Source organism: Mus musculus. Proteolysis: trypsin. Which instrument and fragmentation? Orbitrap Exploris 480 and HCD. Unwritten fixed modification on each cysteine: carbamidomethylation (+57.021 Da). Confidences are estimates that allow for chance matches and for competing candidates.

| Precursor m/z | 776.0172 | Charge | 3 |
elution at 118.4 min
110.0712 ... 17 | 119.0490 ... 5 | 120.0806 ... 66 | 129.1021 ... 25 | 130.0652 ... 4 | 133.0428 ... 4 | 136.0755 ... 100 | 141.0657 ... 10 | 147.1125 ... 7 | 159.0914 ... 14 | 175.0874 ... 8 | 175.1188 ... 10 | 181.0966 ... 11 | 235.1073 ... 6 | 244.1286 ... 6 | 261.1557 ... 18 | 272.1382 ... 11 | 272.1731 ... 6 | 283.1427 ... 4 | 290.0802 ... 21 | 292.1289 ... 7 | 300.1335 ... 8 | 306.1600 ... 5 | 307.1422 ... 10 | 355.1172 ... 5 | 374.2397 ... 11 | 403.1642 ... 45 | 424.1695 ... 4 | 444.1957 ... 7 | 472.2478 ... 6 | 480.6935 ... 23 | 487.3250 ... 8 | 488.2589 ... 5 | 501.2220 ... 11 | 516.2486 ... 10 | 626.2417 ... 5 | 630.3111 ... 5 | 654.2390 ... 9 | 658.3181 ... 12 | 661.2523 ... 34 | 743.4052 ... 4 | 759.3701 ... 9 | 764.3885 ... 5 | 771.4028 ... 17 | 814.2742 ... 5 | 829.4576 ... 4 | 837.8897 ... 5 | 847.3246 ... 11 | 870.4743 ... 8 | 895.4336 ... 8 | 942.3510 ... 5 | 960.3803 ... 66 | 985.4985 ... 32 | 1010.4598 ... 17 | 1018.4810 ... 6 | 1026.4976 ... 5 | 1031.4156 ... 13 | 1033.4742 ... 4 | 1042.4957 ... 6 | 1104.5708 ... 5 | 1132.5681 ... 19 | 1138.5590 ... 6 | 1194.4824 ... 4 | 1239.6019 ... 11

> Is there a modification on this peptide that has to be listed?
Yes, the following: oxidation on P12.

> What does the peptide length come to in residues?
Residue count: 18.

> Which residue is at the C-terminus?
K = lysine.

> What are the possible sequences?
KDDIWLVDFYAP[+15.9949]WCGHCK
Conf.: 0.90

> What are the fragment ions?
110.0712 imm H; 120.0806 imm F; 129.1021 y1-H2O; 133.0428 imm C(cam); 136.0755 imm Y; 147.1125 y1; 159.0914 imm W; 235.1073 internal YA; 244.1286 b2; 272.1382 internal P[+15.9949]W-CO; 300.1335 internal P[+15.9949]W; 307.1422 y2; 355.1172 internal CGH; 424.1695 y6(2+); 480.6935 y7(2+); 501.2220 y4; 654.2390 internal P[+15.9949]WCGH; 658.3181 b5; 661.2523 y5; 743.4052 a6; 771.4028 b6; 814.2742 internal P[+15.9949]WCGHC; 847.3246 y6; 870.4743 b7; 960.3803 y7; 985.4985 b8; 1010.4598 b16(2+); 1031.4156 y8; 1104.5708 a9; 1132.5681 b9; 1194.4824 y9

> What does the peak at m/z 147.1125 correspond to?
You are looking at y1 at m/z 147.1125, which corresponds to the last residue (K), charge 1+.

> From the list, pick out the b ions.
b2, b5, b6, b7, b8, b9 and b16.

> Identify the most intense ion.
m/z 136.0755 is imm Y: the immonium ion of tyrosine.